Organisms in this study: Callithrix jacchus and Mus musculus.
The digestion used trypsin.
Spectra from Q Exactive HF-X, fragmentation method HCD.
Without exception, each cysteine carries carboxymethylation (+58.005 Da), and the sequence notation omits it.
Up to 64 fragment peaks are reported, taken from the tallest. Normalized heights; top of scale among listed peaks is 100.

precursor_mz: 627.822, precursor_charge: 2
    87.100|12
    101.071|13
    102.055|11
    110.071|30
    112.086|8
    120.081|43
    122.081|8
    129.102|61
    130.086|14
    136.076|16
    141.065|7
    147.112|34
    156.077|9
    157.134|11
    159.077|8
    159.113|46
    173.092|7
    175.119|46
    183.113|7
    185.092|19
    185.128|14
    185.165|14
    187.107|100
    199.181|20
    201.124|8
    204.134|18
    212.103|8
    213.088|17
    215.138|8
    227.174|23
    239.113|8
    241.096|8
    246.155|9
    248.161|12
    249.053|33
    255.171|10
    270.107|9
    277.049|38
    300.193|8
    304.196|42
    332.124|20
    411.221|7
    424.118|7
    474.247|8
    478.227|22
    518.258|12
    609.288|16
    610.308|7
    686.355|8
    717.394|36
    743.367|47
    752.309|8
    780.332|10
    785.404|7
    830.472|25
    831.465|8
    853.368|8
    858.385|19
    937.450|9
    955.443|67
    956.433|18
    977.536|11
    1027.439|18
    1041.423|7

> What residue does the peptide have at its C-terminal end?
Lysine, i.e. K.

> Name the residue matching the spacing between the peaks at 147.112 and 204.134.
Subtraction gives 57.022, which matches the residue mass of glycine (G) (57.021).

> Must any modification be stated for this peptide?
No reportable modification.

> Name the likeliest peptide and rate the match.
SVIPDGPAAQDGK [0.99]

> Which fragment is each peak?
mz,ion
101.071,immonium Q
129.102,y_1-H2O
130.086,y_1-NH3
147.112,y_1
159.113,a_2
187.107,b_2
204.134,y_2
270.107,internal PDG
300.193,b_3
478.227,y_10++
518.258,y_5
686.355,y_7
743.367,y_8
858.385,y_9
937.450,y_10-H2O
955.443,y_10

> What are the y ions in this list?
y1, y2, y5, y7, y8, y9 and y10.

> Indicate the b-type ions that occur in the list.
b2 and b3.